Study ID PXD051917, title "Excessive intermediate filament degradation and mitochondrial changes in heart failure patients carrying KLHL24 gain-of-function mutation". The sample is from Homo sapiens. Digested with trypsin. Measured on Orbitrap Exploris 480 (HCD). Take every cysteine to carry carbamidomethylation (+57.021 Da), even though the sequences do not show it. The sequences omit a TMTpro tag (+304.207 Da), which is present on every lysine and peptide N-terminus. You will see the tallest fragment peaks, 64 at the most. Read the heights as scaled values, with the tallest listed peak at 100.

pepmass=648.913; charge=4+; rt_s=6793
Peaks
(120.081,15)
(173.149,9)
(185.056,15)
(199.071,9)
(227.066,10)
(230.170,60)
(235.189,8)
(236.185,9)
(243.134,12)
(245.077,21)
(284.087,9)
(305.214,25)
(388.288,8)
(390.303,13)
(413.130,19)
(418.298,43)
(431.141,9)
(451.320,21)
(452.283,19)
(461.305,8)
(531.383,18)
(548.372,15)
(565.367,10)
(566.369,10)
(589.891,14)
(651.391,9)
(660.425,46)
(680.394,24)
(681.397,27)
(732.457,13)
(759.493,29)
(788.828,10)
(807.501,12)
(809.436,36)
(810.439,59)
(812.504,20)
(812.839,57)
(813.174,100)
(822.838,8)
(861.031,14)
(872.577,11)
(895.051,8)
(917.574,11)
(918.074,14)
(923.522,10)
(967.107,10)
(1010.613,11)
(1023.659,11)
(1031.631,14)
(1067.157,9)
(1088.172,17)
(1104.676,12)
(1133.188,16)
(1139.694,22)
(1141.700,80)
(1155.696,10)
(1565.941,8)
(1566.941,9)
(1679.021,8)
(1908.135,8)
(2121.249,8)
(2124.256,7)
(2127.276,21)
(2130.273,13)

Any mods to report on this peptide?
Modifications to report: none.

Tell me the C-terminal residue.
That is lysine (K).

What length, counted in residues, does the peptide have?
Residues: 15.

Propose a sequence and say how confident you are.
LLEVLSGERLPKPTK [95%]

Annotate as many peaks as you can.
ion	m/z
y1	451.320
y5 2+	589.891
y10 2+	861.031
y11 2+	917.574
y12 2+	967.107
y13 2+	1031.631
y14 2+	1088.172
b1	418.298
b2	531.383
b3	660.425
b4	759.493
b5	872.577
b9 2+	651.391
a1	390.303
intact tag	305.214
y11 2+ iso1	918.074

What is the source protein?
Spectrin beta chain, non-erythrocytic 1 (SPTBN1, Q01082), residues 91 to 105.

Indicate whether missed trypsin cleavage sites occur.
Yes, 1: after R9.

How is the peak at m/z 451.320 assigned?
That peak, m/z 451.320, is y1: the last residue (K), charge 1+.

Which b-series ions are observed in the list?
b1, b2, b3, b4, b5 and b9.